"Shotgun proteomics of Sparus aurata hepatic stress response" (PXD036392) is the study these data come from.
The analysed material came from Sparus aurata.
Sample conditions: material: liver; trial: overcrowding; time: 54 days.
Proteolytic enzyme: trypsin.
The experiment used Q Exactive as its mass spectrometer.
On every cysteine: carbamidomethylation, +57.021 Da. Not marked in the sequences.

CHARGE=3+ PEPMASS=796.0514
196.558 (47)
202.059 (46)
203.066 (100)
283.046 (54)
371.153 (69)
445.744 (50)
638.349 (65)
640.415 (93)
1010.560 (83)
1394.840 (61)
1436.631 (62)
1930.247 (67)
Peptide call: SDETTSTLTIYHANVDSAGIYK (confidence 0.60)
Measured neutral mass: 2385.132 Da
Peak assignments:
m/z 203.066: b2
m/z 638.349: y6